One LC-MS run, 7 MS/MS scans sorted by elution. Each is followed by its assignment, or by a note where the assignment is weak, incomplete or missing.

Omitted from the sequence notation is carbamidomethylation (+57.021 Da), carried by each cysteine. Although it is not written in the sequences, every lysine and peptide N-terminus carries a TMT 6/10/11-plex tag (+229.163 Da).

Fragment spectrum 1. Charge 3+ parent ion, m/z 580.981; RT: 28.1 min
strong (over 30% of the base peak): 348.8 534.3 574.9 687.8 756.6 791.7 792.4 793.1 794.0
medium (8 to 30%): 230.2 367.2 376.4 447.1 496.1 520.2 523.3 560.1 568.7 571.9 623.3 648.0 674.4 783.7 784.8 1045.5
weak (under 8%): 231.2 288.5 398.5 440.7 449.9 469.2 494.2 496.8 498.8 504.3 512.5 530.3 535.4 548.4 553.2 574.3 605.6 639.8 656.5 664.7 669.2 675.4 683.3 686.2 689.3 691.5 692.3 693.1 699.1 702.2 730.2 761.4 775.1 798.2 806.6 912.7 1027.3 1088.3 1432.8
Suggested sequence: no reliable match

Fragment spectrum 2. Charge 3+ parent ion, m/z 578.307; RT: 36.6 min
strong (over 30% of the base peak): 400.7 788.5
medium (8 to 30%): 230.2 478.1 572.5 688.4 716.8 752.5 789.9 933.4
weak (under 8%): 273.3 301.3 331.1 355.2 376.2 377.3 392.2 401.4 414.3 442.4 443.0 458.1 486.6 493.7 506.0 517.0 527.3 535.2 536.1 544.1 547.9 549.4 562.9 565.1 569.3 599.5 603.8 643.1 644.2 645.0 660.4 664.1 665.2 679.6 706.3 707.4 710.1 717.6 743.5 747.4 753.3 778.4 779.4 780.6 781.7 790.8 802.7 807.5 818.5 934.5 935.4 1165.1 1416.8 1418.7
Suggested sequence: ALLGYADNQCK + a sodium ion in place of a proton (+21.982 Da) (site open)
Certainty: 0.40
Peak annotations:
- 400.7: b(6)-H2O^2
- 716.8: y(10)^2
- 572.5: precursor-H2O^3
- 478.1: b(7)^2
- 376.2: y(1)
- 603.8: y(8)^2
- 660.4: y(9)^2
- 778.4: y(4)
- 301.3: b(1)
- 414.3: b(2)
- 458.1: y(5)^2
- 535.2: b(8)^2
- 527.3: b(3)
- 779.4: y(4)+i
- 747.4: b(5)
- 493.7: y(6)^2
- 818.5: b(6)
- 377.3: y(1)+i

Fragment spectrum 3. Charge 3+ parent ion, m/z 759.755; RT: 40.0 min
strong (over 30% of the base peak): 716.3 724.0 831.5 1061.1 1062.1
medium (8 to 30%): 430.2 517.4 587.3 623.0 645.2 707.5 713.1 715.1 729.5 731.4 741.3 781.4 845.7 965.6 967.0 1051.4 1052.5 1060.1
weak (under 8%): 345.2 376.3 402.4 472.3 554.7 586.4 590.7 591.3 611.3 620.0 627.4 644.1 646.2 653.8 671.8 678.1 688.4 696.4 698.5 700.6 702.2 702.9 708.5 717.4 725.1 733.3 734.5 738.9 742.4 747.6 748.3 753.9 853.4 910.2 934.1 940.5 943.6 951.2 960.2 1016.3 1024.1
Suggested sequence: DLEEDHACIPIKK plus a sodium ion in place of a proton (+21.982 Da), site not determined
Certainty: 0.90
Peak annotations:
- 716.3: b(4) or b(10)^2
- 645.2: y(12)^3
- 967.0: y(12)^2
- 707.5: b(10)-H2O^2
- 781.4: y(9)^2
- 430.2: a(2) or y(7)^3
- 587.3: b(3)
- 713.1: y(8)^2
- 845.7: y(10)^2
- 345.2: b(1)
- 943.6: y(4)
- 376.3: y(1)
- 853.4: b(5)
- 611.3: b(8)^2

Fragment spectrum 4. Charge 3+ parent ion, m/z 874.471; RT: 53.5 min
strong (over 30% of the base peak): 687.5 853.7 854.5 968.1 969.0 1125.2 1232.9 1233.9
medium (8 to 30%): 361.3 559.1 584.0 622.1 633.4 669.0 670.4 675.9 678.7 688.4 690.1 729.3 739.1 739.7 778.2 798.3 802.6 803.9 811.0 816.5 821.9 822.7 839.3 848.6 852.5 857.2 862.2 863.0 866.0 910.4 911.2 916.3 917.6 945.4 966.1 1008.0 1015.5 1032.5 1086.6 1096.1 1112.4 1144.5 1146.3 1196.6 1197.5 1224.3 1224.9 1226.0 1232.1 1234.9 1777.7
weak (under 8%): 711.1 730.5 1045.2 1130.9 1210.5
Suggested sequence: MAKPEEVLVVENDQGEVVR plus a sodium ion in place of a proton (+21.982 Da), site not determined
Certainty: 0.90
Peak annotations:
- 968.1: b(13)^2
- 687.5: y(6)
- 1125.2: b(16)^2
- 853.7: b(11)^2
- 739.7: y(13)^2
- 803.9: y(14)^2
- 916.3: y(8)
- 778.2: b(10)^2
- 690.1: y(12)^2
- 584.0: y(10)^2
- 559.1: y(5)
- 910.4: b(12)^2
- 1144.5: b(6)
- 1224.3: b(18)^2
- 1015.5: b(5)
- 633.4: y(11)^2
- 1032.5: b(14)^2
- 688.4: y(6)+i
- 361.3: b(1)
- 1086.6: y(17)-H2O^2
- 1130.9: y(18)^2

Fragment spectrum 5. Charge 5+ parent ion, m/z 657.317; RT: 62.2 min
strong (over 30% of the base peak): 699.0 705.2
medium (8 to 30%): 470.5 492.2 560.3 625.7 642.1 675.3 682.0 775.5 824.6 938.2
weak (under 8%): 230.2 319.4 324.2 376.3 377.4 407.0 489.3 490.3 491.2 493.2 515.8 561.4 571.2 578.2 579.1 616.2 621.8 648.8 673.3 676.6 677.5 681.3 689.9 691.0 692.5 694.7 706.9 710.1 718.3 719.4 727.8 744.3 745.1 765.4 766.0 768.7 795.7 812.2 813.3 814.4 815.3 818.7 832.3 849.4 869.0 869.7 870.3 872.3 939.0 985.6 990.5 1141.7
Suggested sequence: FDPEANSDDACTYHPGVPVFHDALK and a sodium ion in place of a proton (+21.982 Da), position not fixed by the fragments
Certainty: 0.90
Protein: Cysteine and histidine-rich domain-containing protein 1 (Chordc1, Q9D1P4) | Organism: Mus musculus
Peak annotations:
- 705.2: y(11)^2
- 492.2: b(2)
- 938.2: b(14)^2
- 675.3: y(4)
- 560.3: y(3)
- 578.2: y(8)^2
- 493.2: b(2)+i
- 489.3: y(2)
- 990.5: b(7)
- 376.3: y(1)
- 718.3: b(4)
- 985.6: y(15)^2
- 561.4: y(3)+i
- 571.2: b(3)-H2O
- 490.3: y(2)+i
- 719.4: b(4)+i
- 377.4: y(1)+i

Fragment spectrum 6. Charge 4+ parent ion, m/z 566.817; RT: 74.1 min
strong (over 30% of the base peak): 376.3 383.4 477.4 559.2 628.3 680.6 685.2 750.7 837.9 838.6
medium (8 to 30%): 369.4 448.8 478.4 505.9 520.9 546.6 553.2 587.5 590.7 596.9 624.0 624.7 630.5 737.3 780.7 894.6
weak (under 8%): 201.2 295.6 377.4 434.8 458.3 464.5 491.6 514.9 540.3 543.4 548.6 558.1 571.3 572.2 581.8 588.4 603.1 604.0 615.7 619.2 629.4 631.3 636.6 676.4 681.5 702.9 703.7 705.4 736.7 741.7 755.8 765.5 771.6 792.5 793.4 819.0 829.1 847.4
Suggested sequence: no reliable match

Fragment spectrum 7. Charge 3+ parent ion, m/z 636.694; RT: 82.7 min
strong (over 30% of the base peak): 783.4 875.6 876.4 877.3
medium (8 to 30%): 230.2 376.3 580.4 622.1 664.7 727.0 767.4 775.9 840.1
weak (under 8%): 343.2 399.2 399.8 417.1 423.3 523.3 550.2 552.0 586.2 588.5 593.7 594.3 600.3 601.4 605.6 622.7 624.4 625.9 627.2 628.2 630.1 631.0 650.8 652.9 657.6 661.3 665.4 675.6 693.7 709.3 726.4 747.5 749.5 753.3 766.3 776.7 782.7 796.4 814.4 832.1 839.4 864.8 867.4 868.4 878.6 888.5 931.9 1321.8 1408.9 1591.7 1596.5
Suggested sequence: LIMNYLVTEGFK, carrying a sodium ion in place of a proton (+21.982 Da) at an undetermined site
Certainty: 0.90
Peak annotations:
- 783.4: y(11)^2
- 376.3: y(1)
- 664.7: b(9)^2
- 580.4: y(3)
- 767.4: b(11)^2
- 727.0: y(10)^2
- 343.2: b(1)
- 523.3: y(2)
- 1321.8: y(9)
- 661.3: y(9)^2
- 814.4: y(5)-H2O

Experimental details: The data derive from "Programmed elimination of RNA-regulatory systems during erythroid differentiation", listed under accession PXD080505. The study covers Homo sapiens and Mus musculus. Conditions of this sample: material: sorted blood reticulocytes; method: TMT multiplexed, SPS-MS3 with FAIMS; fraction: BPRP fraction 02. Digestion was done with trypsin. Fragmentation mode: CID. Fragment masses are of low resolution, good to about 0.5 m/z.